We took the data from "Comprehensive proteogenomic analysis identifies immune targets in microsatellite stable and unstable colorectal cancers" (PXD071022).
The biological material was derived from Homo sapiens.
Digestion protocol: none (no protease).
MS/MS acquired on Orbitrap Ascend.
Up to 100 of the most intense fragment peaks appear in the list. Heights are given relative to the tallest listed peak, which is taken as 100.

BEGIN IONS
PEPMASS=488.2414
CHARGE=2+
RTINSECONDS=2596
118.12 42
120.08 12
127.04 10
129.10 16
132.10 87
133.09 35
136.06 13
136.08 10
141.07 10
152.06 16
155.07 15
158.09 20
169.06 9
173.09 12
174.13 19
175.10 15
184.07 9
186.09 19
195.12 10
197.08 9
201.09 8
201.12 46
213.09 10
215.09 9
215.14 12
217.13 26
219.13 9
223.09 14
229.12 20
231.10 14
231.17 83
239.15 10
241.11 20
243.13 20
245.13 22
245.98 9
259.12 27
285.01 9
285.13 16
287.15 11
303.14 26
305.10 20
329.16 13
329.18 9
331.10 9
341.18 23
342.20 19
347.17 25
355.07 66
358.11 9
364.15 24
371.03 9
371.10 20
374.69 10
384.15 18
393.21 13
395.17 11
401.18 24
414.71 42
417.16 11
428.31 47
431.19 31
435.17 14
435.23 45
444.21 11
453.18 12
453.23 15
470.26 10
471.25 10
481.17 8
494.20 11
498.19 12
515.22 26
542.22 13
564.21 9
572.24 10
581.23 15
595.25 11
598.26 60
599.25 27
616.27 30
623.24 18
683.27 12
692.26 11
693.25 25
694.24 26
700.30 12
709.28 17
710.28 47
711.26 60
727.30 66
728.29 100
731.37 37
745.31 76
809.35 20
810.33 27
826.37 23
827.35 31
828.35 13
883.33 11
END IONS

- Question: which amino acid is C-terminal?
  That is leucine or isoleucine (L/I).

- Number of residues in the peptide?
  Number of residues: 9.

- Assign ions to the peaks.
  y1	132.10
a2	158.09
b2-NH3	169.06
b2	186.09
y2	231.17
y3-H2O	342.20
b4-NH3	384.15
b4	401.18
internal-NTNT	431.19
internal-NTEV	444.21
b5-NH3	498.19
b5	515.22
b6-H2O	598.26
b6-NH3	599.25
b6	616.27
b7-H2O	727.30
b7-NH3	728.29
b7	745.31
b8-H2O	826.37
b8-NH3	827.35

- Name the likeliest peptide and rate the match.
  NANTNTEVL, probability 99%